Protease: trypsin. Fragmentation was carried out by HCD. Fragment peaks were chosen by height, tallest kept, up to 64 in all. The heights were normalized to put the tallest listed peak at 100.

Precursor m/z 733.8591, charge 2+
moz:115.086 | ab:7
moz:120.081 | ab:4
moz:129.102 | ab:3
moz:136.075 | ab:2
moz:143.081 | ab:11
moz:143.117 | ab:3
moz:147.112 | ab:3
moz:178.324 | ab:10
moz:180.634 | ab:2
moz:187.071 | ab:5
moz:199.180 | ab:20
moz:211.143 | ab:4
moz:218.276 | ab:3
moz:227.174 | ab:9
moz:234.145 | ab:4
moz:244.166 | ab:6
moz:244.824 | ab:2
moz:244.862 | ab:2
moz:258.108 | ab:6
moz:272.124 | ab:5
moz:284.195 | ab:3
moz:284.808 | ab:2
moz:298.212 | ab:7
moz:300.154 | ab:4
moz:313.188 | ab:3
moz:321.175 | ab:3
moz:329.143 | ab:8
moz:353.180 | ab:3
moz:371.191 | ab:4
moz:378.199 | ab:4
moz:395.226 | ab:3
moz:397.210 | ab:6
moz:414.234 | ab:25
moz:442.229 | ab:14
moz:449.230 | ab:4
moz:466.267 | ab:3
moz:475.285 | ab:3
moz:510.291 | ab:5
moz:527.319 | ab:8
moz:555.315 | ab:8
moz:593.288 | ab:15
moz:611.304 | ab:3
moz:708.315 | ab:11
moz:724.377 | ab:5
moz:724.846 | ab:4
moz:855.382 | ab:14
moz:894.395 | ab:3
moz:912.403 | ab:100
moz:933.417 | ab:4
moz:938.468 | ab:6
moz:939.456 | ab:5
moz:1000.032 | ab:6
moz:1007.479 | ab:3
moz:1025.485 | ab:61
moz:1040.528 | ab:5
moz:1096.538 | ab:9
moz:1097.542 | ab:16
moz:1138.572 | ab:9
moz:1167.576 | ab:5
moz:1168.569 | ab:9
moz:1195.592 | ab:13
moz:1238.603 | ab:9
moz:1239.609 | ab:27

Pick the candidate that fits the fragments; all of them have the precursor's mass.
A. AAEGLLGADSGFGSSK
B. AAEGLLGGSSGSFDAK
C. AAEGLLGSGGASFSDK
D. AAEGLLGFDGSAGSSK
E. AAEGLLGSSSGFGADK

D: AAEGLLGFDGSAGSSK. Series b and y, matched ions: 14 for A, 11 for B, 11 for C, 17 for D and 11 for E.

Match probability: 99%
Fragment ions: {"y1": 147.112, "y2": 234.145, "y3": 321.175, "y4": 378.199, "y5": 449.230, "y7": 593.288, "y8": 708.315, "y9": 855.382, "y10": 912.403, "y11": 1025.485, "y12": 1138.572, "y13": 1195.592, "b2": 143.081, "b3": 272.124, "b4": 329.143, "b5": 442.229, "b6": 555.315, "y1-H2O": 129.102, "y10-H2O": 894.395, "y11-H2O": 1007.479, "a2": 115.086, "a5": 414.234, "a6": 527.319, "p-H2O^2": 724.846, "int EG": 187.071, "int LL-CO": 199.180, "int LL": 227.174, "int AEG": 258.108, "int GLL": 284.195, "int EGL": 300.154, "int AEGL": 371.191, "imm(F)": 120.081}